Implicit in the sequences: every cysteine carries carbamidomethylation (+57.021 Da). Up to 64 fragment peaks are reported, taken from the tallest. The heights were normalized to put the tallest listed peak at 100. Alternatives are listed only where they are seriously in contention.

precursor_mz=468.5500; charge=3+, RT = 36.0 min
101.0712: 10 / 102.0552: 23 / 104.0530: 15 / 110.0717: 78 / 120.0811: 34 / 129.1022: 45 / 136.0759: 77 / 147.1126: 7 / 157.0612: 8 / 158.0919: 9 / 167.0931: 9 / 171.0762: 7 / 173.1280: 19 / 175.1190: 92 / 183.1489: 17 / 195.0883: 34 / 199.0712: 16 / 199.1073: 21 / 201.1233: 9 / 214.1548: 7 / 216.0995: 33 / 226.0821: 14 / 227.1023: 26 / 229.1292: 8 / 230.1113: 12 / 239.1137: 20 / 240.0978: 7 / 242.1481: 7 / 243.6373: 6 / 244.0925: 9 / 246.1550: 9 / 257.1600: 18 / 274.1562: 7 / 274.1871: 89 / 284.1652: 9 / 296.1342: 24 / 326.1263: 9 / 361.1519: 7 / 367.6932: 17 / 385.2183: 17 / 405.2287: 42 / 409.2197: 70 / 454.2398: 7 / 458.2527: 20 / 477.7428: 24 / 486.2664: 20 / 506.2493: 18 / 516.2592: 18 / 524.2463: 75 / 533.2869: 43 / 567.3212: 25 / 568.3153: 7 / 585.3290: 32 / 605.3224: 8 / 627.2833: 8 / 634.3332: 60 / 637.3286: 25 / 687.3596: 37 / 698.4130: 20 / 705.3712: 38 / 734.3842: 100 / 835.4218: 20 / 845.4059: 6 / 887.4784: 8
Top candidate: NEMGHTPLDYAR
Conf.: 99%
Alternative assignments: none in contention
Modifications: none | Molecular formula: C59H90N18O20S | Theoretical neutral mass: 1402.6299 Da | Precursor error: -1.3 ppm | Cleavages seen: 8 of 11 | Source protein: Mitochondrial disaggregase (CLPB, Q9H078) | Position in protein: 296-307 | Species: Homo sapiens
Annotation: 175.1190 [y1+], 246.1550 [y2+], 409.2197 [y3+], 524.2463 [y4+], 637.3286 [y5+], 734.3842 [y6+], 367.6932 [y6++], 835.4218 [y7+], 244.0925 [b2+], 158.0919 [y1-NH3+], 229.1292 [y2-NH3+], 477.7428 [y8-H2O++], 506.2493 [y9-H2O++], 226.0821 [b2-H2O+], 216.0995 [a2+], 167.0931 [GH-CO internal], 195.0883 [GH internal], 199.1073 [TP internal], 239.1137 [HT internal], 296.1342 [GHT internal], 326.1263 [MGH internal], 102.0552 [immonium E], 104.0530 [immonium M], 110.0717 [immonium H], 136.0759 [immonium Y]

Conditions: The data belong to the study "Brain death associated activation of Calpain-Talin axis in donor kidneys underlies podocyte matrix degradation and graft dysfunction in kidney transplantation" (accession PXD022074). Sample organism: Homo sapiens. Recorded for this sample: run type: fraction series; material: kidney cortex biopsy, pooled; fraction: gel slice 12. Digestion was done with trypsin. The instrument in this experiment was Q Exactive HF.